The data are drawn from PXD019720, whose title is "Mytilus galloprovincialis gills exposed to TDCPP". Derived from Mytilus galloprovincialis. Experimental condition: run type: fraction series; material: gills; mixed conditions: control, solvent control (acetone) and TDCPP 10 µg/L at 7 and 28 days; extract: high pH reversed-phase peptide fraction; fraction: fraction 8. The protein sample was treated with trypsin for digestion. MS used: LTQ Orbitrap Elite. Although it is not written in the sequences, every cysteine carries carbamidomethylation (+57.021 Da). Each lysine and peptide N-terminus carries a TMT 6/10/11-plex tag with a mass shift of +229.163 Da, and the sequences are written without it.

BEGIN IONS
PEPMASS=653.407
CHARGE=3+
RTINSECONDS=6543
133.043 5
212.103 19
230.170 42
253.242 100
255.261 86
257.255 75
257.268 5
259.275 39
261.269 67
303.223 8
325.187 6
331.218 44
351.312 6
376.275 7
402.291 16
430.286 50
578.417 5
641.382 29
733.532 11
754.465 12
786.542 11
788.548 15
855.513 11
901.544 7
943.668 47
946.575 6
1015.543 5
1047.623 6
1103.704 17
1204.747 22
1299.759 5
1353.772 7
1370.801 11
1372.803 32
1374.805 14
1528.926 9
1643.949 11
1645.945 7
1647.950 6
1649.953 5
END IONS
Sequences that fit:
1. TVPNLTCPIKK, probability 99%
Formula: C80[13C]12H159N18[15N]3O22S
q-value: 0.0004
Protein: MD-2-related lipid-recognition domain-containing protein (MGAL_10B057999, A0A8B6HSA5)
Species: Mytilus galloprovincialis
Stretches of unproven order: P3-N4, P8-I9
Fragment ions: 133.043 (Imm-C(cam)); 230.170 (intact tag); 303.223 (a1); 325.187 (internal-PNL); 331.218 (b1); 376.275 (y1); 402.291 (a2); 430.286 (b2); 641.382 (b4); 733.532 (y2); 754.465 (b5); 855.513 (b6); 943.668 (y4); 1015.543 (b7); 1103.704 (y5); 1204.747 (y6); 1528.926 (y9)